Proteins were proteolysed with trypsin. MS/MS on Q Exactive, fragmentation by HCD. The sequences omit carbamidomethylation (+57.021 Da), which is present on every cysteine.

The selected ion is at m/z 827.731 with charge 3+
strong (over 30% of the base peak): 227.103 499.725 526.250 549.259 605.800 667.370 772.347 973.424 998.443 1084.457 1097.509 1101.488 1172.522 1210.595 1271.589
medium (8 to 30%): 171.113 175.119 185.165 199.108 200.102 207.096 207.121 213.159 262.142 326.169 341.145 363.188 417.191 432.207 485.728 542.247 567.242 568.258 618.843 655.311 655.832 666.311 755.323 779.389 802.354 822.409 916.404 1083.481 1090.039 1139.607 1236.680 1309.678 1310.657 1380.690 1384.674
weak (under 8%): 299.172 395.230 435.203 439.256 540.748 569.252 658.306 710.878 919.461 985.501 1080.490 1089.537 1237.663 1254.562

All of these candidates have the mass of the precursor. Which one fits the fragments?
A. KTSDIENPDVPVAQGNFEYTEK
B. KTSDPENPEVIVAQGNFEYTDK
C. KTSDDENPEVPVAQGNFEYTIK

Which one? B, KTSDPENPEVIVAQGNFEYTDK. Ion types: b and y; matched: 1 for A, 21 for B and 1 for C.

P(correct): 99%
Ions assigned: 262.142 = y2, 363.188 = y3, 526.250 = y4, 802.354 = y6, 916.404 = y7, 973.424 = y8, 1101.488 = y9, 1172.522 = y10, 1271.589 = y11, 1384.674 = y12, 432.207 = b4, 658.306 = b6, 772.347 = b7, 435.203 = b8^2, 998.443 = b9, 499.725 = b9^2, 1097.509 = b10, 549.259 = b10^2, 1210.595 = b11, 605.800 = b11^2, 1380.690 = b13, 1083.481 = y9-18, 1084.457 = y9-17, 1254.562 = y11-17, 299.172 = b3-18, 755.323 = b7-17, 1080.490 = b10-17, 540.748 = b10-17^2, 171.113 = VA internal, 185.165 = VI-28 internal, 199.108 = PE-28 internal, 200.102 = AQ internal, 213.159 = VI internal, 227.103 = PE internal, 326.169 = PEV internal, 341.145 = PEN internal, 439.256 = PEVI internal, 567.242 = PENPE internal, 666.311 = PENPEV internal